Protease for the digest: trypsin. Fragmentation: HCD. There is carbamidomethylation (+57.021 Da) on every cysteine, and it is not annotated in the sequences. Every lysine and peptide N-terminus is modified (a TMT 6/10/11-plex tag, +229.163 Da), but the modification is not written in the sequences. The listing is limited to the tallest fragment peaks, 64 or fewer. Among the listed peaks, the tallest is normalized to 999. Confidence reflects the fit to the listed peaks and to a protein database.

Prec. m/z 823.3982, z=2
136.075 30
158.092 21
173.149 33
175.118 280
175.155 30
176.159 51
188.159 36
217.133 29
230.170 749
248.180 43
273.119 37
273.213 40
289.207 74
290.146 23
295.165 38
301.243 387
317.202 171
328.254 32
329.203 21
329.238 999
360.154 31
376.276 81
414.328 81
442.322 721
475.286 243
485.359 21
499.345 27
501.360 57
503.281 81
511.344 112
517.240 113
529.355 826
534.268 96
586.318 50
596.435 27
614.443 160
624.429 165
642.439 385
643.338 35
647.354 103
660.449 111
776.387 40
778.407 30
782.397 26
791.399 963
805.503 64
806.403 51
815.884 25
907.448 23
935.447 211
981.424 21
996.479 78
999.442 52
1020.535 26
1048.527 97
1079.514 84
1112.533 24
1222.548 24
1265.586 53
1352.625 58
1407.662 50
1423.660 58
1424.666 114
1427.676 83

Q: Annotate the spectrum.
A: 136.075 [Y immonium], 158.092 [y(1)-NH3], 175.118 [y(1)], 230.170 [cleaved tag], 273.119 [y(2)-NH3], 289.207 [a(1)], 290.146 [y(2)], 317.202 [b(1)], 475.286 [a(2)], 503.281 [b(2)], 517.240 [y(4)-NH3], 534.268 [y(4)], 586.318 [b(3)-CH4SO], 643.338 [b(4)-CH4SO], 647.354 [y(5)], 776.387 [y(6)], 791.399 [p-CH4SO++], 806.403 [b(5)-CH4SO], 935.447 [b(6)-CH4SO], 981.424 [b(6)-H2O], 996.479 [y(8)], 999.442 [b(6)], 1048.527 [b(7)-CH4SO], 1079.514 [y(9)-CH4SO], 1112.533 [b(7)], 1265.586 [y(10)-CH4SO]

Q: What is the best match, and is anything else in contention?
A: SWM[+15.9949]GYELPFDR (very high)

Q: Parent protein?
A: Holocytochrome c-type synthase (HCCS, P53701, Homo sapiens), residues 200 to 210 (other genes whose proteins hold it: 1).